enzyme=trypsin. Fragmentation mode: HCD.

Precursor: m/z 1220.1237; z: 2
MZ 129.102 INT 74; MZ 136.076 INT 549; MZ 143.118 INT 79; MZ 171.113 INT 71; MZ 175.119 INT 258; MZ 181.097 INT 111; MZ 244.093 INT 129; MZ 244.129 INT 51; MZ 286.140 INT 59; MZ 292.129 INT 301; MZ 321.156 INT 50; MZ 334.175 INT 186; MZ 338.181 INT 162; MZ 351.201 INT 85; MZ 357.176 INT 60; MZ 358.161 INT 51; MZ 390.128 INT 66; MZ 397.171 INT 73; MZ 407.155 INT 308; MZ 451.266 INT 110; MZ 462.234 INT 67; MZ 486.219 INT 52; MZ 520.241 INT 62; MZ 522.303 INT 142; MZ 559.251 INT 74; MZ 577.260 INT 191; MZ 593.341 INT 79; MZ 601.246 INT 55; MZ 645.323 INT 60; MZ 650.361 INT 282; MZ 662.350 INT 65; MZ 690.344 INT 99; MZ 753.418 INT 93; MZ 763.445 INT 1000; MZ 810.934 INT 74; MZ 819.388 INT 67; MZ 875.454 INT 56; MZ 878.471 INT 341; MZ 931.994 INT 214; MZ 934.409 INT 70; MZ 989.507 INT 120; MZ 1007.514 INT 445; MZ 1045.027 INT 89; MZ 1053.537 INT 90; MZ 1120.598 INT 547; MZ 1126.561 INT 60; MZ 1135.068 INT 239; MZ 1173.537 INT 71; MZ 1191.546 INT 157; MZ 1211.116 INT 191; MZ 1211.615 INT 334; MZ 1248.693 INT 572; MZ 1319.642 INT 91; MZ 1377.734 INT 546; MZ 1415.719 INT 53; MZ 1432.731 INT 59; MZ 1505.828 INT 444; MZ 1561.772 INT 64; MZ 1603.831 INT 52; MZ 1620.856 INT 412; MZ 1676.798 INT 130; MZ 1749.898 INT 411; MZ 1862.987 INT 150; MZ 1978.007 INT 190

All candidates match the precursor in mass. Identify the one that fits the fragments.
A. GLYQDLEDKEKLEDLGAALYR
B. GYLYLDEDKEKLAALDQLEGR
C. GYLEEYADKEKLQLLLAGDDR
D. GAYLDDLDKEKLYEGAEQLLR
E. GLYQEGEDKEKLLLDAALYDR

Candidate A.

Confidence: 99%
Marked peaks:
  175.119 y1 +R
  338.181 y2 +Y
  451.266 y3 +L
  522.303 y4 +A
  593.341 y5 +A
  650.361 y6 +G
  763.445 y7 +L
  878.471 y8 +D
  1007.514 y9 +E
  1120.598 y10 +L
  1248.693 y11 +K
  1377.734 y12 +E
  1505.828 y13 +K
  753.418 y13²⁺
  1620.856 y14 +D
  810.934 y14²⁺
  1749.898 y15 +E
  875.454 y15²⁺
  1862.987 y16 +L
  931.994 y16²⁺
  1978.007 y17 +D
  989.507 y17²⁺
  1053.537 y18²⁺ +Q
  1135.068 y19²⁺ +Y
  171.113 b2 +GL
  334.175 b3 +Y
  462.234 b4 +Q
  577.260 b5 +D
  690.344 b6 +L
  819.388 b7 +E
  934.409 b8 +D
  1191.546 b10 +KE
  1319.642 b11 +K
  1432.731 b12 +L
  1561.772 b13 +E
  1676.798 b14 +D
  321.156 y2-NH3
  1603.831 y14-NH3
  1045.027 y18-NH3²⁺
  1126.561 y19-NH3²⁺
  559.251 b5-H2O
  1173.537 b10-H2O
  143.118 a2
  662.350 a6
  1211.116 precursor-H2O²⁺
  1211.615 precursor-NH3²⁺
  244.093 internal QD
  244.129 internal DK
  286.140 internal DLG
  292.129 internal YQ
  357.176 internal QDL
  358.161 internal DLE
  407.155 internal YQD
  486.219 internal QDLE
  520.241 internal LYQD
  136.076 Y immonium